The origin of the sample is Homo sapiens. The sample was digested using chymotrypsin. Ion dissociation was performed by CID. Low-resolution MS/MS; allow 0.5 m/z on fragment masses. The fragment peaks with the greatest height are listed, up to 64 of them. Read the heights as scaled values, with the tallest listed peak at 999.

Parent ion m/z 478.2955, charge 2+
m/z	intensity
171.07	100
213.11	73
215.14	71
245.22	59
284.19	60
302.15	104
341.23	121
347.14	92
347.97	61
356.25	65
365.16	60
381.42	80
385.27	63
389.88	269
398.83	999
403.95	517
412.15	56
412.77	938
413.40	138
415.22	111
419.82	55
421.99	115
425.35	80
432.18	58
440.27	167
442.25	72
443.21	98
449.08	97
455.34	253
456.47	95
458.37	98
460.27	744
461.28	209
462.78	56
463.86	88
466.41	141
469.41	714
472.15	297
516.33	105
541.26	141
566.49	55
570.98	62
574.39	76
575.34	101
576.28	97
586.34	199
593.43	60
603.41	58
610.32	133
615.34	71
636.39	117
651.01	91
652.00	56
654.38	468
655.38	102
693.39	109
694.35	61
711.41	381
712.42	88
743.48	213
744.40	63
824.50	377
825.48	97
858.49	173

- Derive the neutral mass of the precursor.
  With 1.00728 as the proton mass, (m/z − 1.00728) × 2 = 954.576 Da.

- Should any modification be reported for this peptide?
  No, nothing to report.

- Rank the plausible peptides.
  1. PDKVTIGLL - 0.99

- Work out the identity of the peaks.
  y2 = 245.22, y3 = 302.15, y4 = 415.22, y5 = 516.33, y6 = 615.34, y7 = 743.48, y8 = 858.49, b2 = 213.11, b3 = 341.23, b4 = 440.27, b5 = 541.26, b6 = 654.38, b7 = 711.41, b8 = 824.50, b8++ = 412.77, y3-H2O = 284.19, b6-H2O = 636.39, b7-H2O = 693.39, precursor-H2O++ = 469.41, b6 M+1 = 655.38, b7 M+1 = 712.42, y7 M+1 = 744.40, b8 M+1 = 825.48

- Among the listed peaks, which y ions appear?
  y2, y3, y4, y5, y6, y7 and y8.